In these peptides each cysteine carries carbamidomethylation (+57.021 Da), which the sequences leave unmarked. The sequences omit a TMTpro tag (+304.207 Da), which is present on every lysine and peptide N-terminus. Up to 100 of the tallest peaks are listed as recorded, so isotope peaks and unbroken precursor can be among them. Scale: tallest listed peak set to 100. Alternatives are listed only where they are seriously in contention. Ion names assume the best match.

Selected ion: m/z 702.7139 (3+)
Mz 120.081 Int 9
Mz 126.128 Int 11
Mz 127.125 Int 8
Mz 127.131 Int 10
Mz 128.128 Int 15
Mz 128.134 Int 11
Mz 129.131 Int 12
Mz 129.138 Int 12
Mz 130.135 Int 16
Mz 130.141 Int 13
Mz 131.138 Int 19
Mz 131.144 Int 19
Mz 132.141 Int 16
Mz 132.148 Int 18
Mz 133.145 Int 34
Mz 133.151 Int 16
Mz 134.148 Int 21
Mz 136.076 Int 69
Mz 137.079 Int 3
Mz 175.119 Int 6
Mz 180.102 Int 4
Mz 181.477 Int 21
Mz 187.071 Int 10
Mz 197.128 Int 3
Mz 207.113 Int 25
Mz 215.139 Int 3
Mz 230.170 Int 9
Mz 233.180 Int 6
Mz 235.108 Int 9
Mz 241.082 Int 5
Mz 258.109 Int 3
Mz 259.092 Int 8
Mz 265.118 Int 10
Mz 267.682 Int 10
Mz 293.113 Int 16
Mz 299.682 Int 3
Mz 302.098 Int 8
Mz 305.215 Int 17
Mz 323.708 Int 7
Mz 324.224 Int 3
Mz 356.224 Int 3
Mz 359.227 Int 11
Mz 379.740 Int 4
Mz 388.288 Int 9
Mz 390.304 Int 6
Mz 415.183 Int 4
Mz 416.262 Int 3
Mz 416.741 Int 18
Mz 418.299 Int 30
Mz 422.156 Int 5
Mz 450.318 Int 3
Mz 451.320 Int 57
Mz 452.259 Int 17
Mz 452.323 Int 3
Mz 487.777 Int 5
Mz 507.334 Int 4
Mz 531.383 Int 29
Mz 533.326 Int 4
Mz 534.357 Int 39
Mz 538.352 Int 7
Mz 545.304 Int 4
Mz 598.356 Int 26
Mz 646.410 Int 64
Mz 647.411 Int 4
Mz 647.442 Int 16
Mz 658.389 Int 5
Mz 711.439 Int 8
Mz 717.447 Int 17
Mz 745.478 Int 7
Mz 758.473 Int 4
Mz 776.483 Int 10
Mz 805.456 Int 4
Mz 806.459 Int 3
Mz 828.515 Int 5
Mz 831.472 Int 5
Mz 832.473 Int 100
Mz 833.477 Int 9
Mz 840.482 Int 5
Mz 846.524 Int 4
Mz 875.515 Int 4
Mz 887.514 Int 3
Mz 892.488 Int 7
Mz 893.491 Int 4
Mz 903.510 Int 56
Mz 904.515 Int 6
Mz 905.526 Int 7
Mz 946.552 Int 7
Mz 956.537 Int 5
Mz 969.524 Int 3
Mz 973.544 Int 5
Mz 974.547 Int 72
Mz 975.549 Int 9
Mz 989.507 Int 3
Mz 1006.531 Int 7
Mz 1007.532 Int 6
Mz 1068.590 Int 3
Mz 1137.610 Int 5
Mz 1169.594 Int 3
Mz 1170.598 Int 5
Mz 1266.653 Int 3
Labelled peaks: 451.32 y1 +K; 598.36 y2 +M[Oxidation]; 299.68 y2²⁺; 711.44 y3 +L; 356.22 y3²⁺; 840.48 y4 +E; 969.52 y5 +E; 418.30 b1 +L; 531.38 b2 +L; 646.41 b3 +D; 717.45 b4 +A; 832.47 b5 +D; 903.51 b6 +A; 974.55 b7 +A; 1137.61 b8 +Y; 1266.65 b9 +E; 534.36 y2-CH4SO; 267.68 y2-CH4SO²⁺; 647.44 y3-CH4SO; 324.22 y3-CH4SO²⁺; 776.48 y4-CH4SO; 905.53 y5-CH4SO; 1068.59 y6-CH4SO; 956.54 b7-H2O; 390.30 a1; 875.52 a6; 946.55 a7; 187.07 DA internal; 207.11 AY-CO internal; 235.11 AY internal; 241.08 EE-H2O internal; 258.11 ADA internal; 259.09 EE internal; 265.12 YE-CO internal; 293.11 YE internal; 302.10 DAD internal; 415.18 LDAD internal; 422.16 YEE internal; 136.08 imm. Y; 305.22 intact tag; 126.13 tag reporter; 127.13 tag reporter; 127.13 tag reporter; 128.13 tag reporter; 128.13 tag reporter; 129.13 tag reporter; 129.14 tag reporter; 130.14 tag reporter; 130.14 tag reporter; 131.14 tag reporter; 131.14 tag reporter; 132.14 tag reporter; 132.15 tag reporter; 133.15 tag reporter; 133.15 tag reporter; 134.15 tag reporter; 137.08 imm. Y M+1; 452.32 y1 M+1; 647.41 b3 M+1; 833.48 b5 M+1; 904.52 b6 M+1; 975.55 b7 M+1
Putative peptide: LLDADAAYEELM[Oxidation]K
Chance of being right: 0.99
PTMs: oxidation on M12; Molecular formula: C81[13C]14H154N16[15N]4O30S; Theoretical neutral mass: 2105.1212 Da; Mass error: -0.6 ppm; Bonds covered: 12 of 12

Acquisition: Species in the dataset: Homo sapiens and Mus musculus. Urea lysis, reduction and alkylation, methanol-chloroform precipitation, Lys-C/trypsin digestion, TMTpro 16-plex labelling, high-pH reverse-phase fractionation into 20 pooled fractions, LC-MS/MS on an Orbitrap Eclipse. Sample conditions: run type: fraction series; material: hippocampus; tmt channels: wild type and Crbn knockout mice (4 each); fraction: 4. The protease used was trypsin. Instrument and fragmentation method: Orbitrap Eclipse, HCD.